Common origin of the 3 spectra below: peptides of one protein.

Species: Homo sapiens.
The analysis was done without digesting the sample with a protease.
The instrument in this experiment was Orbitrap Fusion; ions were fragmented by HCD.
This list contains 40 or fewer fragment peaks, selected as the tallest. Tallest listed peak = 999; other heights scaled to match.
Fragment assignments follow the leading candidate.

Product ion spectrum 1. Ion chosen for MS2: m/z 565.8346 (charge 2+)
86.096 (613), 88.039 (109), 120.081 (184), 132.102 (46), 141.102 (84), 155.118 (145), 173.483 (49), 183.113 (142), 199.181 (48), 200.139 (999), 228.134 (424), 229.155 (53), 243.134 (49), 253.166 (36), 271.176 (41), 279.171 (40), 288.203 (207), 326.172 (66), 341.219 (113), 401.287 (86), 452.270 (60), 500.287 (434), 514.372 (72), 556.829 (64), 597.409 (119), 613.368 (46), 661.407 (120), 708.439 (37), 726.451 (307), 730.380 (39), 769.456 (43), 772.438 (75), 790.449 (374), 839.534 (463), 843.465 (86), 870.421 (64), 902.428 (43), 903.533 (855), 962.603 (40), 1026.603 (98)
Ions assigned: 86.096 Imm-L/I, 132.102 y1, 200.139 a2, 228.134 b2, 243.134 LE internal, 271.176 y2-NH3, 288.203 y2, 341.219 b3, 401.287 y3, 452.270 y7++, 500.287 b8++, 514.372 y4, 556.829 p-H2O++, 597.409 y5-CH4SO, 661.407 y5, 726.451 y6-CH4SO, 730.380 b6, 772.438 y6-H2O, 790.449 y6, 839.534 y7-CH4SO, 843.465 b7, 903.533 y7
Ranking:
- NILEM(ox)LLRL (prob. 99%)

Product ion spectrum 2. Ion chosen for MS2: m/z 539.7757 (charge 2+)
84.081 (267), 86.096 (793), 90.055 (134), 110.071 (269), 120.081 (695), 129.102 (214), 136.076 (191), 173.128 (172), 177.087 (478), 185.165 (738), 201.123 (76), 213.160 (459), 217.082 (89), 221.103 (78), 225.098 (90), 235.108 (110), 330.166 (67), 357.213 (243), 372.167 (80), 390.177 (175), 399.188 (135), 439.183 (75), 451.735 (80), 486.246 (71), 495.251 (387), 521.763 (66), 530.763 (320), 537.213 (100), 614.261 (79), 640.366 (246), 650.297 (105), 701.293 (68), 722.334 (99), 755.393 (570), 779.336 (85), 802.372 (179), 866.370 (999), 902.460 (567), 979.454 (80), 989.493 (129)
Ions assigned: 84.081 Imm-K-NH3, 86.096 Imm-L/I, 90.055 y1, 120.081 Imm-F, 177.087 y2, 235.108 FS internal, 357.213 b3, 399.188 DPSV internal, 439.183 y4, 451.735 b8++, 486.246 b9-H2O++, 495.251 b9++, 530.763 p-H2O++, 640.366 b6, 722.334 y7, 755.393 b7, 902.460 b8, 989.493 b9
Ranking:
- KLDPSVDFSA (prob. 99%)
Looks chimeric with: VLSEIM(ox)HSF [z=2] - 213.160 b2, 390.177 y3, 537.213 y4, 650.297 y5, 779.336 y6, 866.370 y7, 979.454 y8

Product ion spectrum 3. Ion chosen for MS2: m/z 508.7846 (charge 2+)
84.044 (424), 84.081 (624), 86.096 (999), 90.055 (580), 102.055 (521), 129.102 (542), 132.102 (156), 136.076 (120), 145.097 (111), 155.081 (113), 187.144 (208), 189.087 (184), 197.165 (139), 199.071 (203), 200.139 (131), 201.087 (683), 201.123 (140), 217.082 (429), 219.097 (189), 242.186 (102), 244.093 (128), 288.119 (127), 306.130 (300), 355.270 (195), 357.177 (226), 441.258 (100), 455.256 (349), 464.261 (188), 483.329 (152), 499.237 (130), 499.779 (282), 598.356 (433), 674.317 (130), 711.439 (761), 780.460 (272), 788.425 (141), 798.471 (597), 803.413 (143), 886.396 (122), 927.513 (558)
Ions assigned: 84.044 Imm-E-H2O, 84.081 Imm-K-NH3, 86.096 Imm-L/I, 90.055 y1, 102.055 Imm-E, 189.087 SE-CO internal, 199.071 SE-H2O internal, 201.087 y2-H2O, 201.123 IS internal, 217.082 SE internal, 219.097 y2, 242.186 b2, 244.093 QD internal, 288.119 y3-H2O, 306.130 y3, 355.270 b3, 357.177 LQD internal, 455.256 b8-H2O++, 464.261 b8++, 483.329 b4, 499.779 p-H2O++, 598.356 b5, 711.439 b6, 780.460 b7-H2O, 798.471 b7, 927.513 b8
Ranking:
- KLLQDISEA (prob. 99%)

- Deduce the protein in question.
  E3 ubiquitin-protein ligase RNF213 (RNF213, Q63HN8).